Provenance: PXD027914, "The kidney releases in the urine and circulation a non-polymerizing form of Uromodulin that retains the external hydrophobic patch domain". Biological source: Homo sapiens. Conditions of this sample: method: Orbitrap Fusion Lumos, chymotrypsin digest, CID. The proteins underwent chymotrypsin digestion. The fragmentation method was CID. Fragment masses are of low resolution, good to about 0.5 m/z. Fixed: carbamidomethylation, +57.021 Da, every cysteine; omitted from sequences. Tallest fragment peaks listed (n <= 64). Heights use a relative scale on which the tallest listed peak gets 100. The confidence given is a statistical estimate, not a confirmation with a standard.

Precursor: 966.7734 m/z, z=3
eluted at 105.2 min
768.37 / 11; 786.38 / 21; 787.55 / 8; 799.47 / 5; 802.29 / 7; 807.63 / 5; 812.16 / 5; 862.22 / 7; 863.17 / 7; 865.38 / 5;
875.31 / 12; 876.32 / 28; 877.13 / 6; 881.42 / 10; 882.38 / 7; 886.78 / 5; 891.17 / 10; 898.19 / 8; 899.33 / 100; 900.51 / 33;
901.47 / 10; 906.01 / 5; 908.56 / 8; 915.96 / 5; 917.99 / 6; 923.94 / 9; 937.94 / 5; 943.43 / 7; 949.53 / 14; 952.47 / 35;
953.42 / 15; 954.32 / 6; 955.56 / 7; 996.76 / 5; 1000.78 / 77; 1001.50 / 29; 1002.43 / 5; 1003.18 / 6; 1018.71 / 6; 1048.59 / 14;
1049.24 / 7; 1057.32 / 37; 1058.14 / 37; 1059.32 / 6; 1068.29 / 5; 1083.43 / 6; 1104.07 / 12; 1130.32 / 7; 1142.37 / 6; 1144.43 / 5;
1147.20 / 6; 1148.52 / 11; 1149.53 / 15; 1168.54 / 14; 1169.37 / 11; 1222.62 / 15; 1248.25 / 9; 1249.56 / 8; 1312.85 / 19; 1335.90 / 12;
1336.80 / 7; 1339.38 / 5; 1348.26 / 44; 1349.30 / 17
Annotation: y7 865.38; y8 +S 952.47; y10 +PV 1148.52; y16^2 908.56; y18^2 +PS 1000.78; y19^2 +L 1057.32; y24^2 1335.90; b8 786.38; b9 +L 899.33; b11 +PS 1083.43; b17^2 876.32; b24^2 1248.25; b8-H2O 768.37; b9-H2O 881.42; b8+i 787.55; b9-H2O+i 882.38; b9+i 900.51; y8+i 953.42
Sequences that fit:
- GLGEVCGLLPSGQHGCQPVSTAECQAW, 0.99
Modified residues: only the fixed ones
Molecular formula: C121H188N36O41S3
Calculated monoisotopic mass: 2897.2895 Da
Mass error: +3.1 ppm
Bond coverage: 8 of 26
Source protein: IgGFc-binding protein (FCGBP, Q9Y6R7)
Taxon: Homo sapiens
Neutral mass: 2897.298 Da
Order not shown by the fragments: G1-G3, E4-L8, P10-S11, G12-Q17, P18-V19, T21-C24, Q25-W27